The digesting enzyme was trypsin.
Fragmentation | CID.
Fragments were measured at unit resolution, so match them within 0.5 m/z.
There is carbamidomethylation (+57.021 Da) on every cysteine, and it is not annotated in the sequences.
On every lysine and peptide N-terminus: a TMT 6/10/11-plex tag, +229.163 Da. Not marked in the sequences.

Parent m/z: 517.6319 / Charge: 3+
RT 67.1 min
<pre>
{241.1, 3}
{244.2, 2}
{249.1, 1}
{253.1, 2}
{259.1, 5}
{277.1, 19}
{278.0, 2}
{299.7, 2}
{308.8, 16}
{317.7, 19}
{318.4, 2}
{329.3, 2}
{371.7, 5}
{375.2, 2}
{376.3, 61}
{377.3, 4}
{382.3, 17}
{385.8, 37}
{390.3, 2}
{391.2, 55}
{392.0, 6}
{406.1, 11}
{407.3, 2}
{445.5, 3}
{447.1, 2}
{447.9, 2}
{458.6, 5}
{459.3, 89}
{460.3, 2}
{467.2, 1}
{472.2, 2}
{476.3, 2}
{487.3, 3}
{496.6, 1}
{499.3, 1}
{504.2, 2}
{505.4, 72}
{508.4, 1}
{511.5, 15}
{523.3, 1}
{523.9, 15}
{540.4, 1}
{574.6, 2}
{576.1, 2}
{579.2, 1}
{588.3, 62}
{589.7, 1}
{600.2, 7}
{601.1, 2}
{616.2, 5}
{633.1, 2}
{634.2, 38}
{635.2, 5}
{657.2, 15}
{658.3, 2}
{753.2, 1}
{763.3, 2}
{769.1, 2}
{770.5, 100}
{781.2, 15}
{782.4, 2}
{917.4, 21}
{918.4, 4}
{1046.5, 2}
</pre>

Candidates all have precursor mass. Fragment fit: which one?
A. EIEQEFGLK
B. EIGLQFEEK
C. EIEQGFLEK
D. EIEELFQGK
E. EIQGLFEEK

E - EIQGLFEEK. Matched b and y ions by option: 4 for A, 13 for B, 7 for C, 4 for D and 16 for E.

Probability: 99%
Peak assignments: {"317.7": "y3^2", "329.3": "b4^2", "376.3": "y1", "377.3": "y1 iso1", "382.3": "y4-H2O^2", "385.8": "b5^2", "391.2": "y4^2", "459.3": "b6^2", "472.2": "b2", "476.3": "y6^2", "487.3": "y2-H2O", "505.4": "y2", "511.5": "parent-H2O^3", "523.9": "b7^2", "588.3": "b8^2", "600.2": "b3", "601.1": "b3 iso1", "616.2": "y3-H2O", "634.2": "y3", "635.2": "y3 iso1", "657.2": "b4", "658.3": "b4 iso1", "763.3": "y4-H2O", "770.5": "b5", "781.2": "y4", "782.4": "y4 iso1", "917.4": "b6", "918.4": "b6 iso1"}